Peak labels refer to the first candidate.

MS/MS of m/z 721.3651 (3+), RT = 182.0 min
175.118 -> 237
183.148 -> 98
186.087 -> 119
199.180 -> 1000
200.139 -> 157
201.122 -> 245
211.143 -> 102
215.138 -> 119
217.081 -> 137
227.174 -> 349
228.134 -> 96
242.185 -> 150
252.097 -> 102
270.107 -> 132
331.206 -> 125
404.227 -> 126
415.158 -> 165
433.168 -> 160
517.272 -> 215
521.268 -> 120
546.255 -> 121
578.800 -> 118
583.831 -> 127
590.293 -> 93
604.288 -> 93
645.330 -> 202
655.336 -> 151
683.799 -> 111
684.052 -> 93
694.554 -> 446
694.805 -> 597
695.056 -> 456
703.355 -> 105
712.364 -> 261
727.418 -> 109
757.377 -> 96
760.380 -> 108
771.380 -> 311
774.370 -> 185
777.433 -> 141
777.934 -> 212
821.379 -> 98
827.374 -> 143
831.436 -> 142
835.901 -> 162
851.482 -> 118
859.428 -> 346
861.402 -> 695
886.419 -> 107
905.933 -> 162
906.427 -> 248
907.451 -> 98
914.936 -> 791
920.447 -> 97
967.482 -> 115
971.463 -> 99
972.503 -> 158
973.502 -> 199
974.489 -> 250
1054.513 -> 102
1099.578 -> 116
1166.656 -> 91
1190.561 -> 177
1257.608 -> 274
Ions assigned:
y1	175.12
a2	242.19
y3	331.21
y5	517.27
y6	645.33
b5	655.34
b6	712.36
y7	774.37
a7	831.44
b7	859.43
y8	861.40
b8	972.50
y9	974.49
y11	1190.56
Ranked matches:
1) [Carbamidomethyl]-VLQQEGFISEISEQGEGVR: 60%
2) VLQQE[Carbamidomethyl]GFISEISEQGEGVR: 5%
These differ only in where the modification sits.
Neutral mass: 2161.073 Da

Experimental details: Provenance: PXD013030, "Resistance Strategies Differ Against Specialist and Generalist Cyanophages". The study examines how naturally resistant marine Synechococcus cyanobacteria resist infection by specialist and generalist cyanophages, and whether resistance acts outside the cell (blocking entry) or inside it (arrest during infection). Proteomics was run on cyanobacterial cultures infected with cyanophages, plus an uninfected culture. Sample conditions: organism: Synechococcus; treatment: cyanophage infection. Proteins were proteolysed with trypsin. Precursors were fragmented using HCD; instrument: Q Exactive.